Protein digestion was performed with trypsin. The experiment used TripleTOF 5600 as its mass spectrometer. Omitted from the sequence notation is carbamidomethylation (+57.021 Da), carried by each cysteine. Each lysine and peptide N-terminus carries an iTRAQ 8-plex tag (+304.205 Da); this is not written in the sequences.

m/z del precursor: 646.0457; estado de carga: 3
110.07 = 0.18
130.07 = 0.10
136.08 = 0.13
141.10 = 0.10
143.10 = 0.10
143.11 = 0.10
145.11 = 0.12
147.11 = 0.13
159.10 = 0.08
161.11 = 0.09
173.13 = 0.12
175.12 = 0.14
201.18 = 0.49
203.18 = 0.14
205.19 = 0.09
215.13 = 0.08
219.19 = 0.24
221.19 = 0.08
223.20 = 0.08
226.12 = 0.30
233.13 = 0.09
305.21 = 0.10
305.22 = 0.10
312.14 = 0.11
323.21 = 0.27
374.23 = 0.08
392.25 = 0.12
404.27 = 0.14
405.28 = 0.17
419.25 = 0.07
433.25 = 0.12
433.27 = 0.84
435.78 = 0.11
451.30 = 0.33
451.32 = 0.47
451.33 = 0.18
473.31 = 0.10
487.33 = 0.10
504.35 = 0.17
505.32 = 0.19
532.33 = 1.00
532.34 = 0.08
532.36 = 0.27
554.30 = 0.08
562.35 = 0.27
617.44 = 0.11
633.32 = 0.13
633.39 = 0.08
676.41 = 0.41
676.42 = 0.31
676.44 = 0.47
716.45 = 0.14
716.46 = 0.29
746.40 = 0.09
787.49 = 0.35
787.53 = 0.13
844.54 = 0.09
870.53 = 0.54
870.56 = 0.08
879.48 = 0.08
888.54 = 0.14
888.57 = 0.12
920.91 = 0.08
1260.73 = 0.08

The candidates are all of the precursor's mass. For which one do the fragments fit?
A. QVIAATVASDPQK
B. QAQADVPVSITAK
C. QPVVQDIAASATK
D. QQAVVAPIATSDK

QVIAATVASDPQK, option A. Compare the matched b and y ions: 8 for A, 2 for B, 2 for C and 2 for D.

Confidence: secure, 99%
Peak identities:
433.27 b1
870.53 b6-H2O
451.32 y1
787.49 b5
676.42 y3
716.46 b4
562.35 y2-NH3
504.35 a2
405.28 a1
888.54 b6
617.44 a3
1260.73 b10
532.34 b2